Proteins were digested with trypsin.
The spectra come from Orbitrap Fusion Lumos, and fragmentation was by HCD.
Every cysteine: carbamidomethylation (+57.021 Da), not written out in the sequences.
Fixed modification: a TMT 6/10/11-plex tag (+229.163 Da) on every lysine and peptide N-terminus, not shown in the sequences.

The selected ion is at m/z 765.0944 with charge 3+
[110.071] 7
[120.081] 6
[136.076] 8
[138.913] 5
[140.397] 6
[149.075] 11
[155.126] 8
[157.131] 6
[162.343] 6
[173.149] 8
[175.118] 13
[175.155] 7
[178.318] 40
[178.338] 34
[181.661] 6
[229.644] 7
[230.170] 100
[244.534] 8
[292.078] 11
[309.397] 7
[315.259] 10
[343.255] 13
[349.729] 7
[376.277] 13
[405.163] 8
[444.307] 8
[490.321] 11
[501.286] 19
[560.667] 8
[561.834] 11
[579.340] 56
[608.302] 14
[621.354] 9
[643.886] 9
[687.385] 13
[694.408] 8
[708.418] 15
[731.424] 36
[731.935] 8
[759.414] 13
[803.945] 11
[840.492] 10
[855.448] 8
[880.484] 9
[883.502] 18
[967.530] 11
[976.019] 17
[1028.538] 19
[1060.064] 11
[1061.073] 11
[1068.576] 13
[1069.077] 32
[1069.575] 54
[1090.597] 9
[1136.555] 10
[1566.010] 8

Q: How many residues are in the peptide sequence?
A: It contains 13 residues.

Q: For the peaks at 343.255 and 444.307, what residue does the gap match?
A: The spacing of 101.052 matches threonine (T), whose residue mass is 101.048.

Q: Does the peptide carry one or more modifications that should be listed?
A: No.

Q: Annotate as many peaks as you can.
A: 376.277 = y1 +K; 490.321 = y2 +N; 621.354 = y3 +M; 1136.555 = y7; 803.945 = y9²⁺ +LK; 976.019 = y12²⁺ +TNE; 343.255 = b1 +L; 444.307 = b2 +T; 687.385 = b4 +NE; 643.886 = b7²⁺ +LKE; 708.418 = b8²⁺ +E; 315.259 = a1; 759.414 = parent-NH3³⁺; 230.170 = intact tag

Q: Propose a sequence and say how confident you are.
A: LTNELKEEQEMNK
Confidence: very high

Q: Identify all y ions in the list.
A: y1, y2, y3, y7, y9 and y12.

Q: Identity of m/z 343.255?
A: Ion b1 is the peak at m/z 343.255: the first residue (L), charge 1+.

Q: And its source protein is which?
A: BRCA1-associated protein (BRAP, Q7Z569), residues 483 to 495.